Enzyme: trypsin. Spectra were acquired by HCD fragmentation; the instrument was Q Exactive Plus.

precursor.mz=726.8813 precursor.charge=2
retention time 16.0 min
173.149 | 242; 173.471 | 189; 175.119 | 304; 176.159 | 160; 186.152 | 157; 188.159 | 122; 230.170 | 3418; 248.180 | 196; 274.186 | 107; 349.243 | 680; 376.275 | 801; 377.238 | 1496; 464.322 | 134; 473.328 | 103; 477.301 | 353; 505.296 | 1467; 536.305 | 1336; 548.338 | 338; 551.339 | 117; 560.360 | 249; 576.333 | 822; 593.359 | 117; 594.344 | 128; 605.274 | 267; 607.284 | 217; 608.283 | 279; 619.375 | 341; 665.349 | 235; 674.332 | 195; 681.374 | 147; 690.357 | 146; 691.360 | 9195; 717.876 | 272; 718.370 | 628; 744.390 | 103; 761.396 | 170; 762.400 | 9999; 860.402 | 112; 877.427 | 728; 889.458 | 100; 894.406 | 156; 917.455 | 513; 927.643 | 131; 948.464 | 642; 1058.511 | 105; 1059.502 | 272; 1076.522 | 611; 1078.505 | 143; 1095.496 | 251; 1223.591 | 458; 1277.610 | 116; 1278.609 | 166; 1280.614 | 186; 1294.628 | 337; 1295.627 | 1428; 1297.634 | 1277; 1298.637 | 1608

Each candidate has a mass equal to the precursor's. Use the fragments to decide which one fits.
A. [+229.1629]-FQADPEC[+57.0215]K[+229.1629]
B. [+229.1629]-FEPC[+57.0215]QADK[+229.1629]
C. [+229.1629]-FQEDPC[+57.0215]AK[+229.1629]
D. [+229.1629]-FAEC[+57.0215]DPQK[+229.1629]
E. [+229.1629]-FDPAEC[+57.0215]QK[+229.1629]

Answer: A
The b and y ion matches total 12 for A, 3 for B, 5 for C, 3 for D and 3 for E.

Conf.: 99%
Ions assigned:
230.17  whole tag
349.24  a1
376.28  y1
377.24  b1
477.30  a2
505.30  b2
536.31  y2
548.34  a3
576.33  b3
665.35  y3
674.33  b4-NH3
691.36  b4
717.88  parent-H2O++
718.37  parent-NH3++
744.39  y4-H2O
762.40  y4
860.40  y5-NH3
877.43  y5
889.46  a6
917.46  b6
948.46  y6
1058.51  y7-H2O
1059.50  y7-NH3
1076.52  y7